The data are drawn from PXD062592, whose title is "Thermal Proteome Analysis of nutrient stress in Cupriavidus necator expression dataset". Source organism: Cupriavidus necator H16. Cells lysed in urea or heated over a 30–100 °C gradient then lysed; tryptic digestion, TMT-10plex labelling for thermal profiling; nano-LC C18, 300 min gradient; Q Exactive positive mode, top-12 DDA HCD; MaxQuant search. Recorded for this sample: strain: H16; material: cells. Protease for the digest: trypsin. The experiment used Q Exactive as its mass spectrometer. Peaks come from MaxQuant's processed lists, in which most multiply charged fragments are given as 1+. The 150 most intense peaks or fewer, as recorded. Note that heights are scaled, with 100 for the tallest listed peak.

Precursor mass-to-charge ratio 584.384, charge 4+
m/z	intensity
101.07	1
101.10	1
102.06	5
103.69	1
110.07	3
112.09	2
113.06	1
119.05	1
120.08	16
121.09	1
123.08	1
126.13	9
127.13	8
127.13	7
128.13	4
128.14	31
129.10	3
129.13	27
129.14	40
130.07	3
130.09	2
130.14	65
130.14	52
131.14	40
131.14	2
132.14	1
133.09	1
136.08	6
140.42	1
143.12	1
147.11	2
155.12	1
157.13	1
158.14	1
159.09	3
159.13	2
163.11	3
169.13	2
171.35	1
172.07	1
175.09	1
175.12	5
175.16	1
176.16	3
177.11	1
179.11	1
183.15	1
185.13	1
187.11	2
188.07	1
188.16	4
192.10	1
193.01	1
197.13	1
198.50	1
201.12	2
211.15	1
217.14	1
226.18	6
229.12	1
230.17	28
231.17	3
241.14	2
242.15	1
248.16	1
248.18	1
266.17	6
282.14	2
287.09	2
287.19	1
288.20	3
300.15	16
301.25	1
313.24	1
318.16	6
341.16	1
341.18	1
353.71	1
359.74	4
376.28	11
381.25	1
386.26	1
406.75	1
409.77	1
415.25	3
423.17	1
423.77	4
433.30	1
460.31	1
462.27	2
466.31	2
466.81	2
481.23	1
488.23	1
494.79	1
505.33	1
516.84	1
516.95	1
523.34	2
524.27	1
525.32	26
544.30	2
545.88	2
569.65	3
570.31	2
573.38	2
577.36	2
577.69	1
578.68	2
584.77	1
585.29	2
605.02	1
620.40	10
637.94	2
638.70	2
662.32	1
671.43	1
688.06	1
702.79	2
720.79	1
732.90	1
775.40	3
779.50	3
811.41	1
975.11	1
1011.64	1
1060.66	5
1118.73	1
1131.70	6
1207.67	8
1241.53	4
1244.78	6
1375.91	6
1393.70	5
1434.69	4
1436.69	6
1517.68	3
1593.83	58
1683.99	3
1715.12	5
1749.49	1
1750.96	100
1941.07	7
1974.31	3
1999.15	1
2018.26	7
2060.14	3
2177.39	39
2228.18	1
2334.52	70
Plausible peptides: {"(tmt)-MK(tmt)QITAIIK(tmt)PFK(tmt)": 0.90}
Modified residues: a TMT 6/10/11-plex tag on the N-terminus, a TMT 6/10/11-plex tag on K2, a TMT 6/10/11-plex tag on K9 and a TMT 6/10/11-plex tag on K12; Formula: C99[13C]16H196N20[15N]4O23S; Share of listed intensity explained: 50%; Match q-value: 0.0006; Measured neutral mass: 2333.507 Da
Interpreted peaks: 101.07 is imm. Q; 120.08 is imm. F; 121.09 is imm. F isotope; 126.13 is tag reporter; 127.13 is tag reporter; 127.13 is tag reporter; 128.13 is tag reporter; 128.14 is tag reporter; 129.13 is tag reporter; 129.14 is tag reporter; 130.14 is tag reporter; 130.14 is tag reporter; 131.14 is tag reporter; 131.14 is tag reporter; 132.14 is tag reporter isotope; 230.17 is whole tag; 231.17 is whole tag isotope; 359.74 is b2++; 376.28 is y1; 415.25 is b3-NH3++; 423.77 is b3++; 505.33 is y2-H2O; 523.34 is y2; 545.88 is y5++; 620.40 is y3; 637.94 is y7++; 1060.66 is b5; 1131.70 is b6; 1244.78 is b7; 1375.91 is y8; 1715.12 is b9; 1974.31 is y11; 2334.52 is p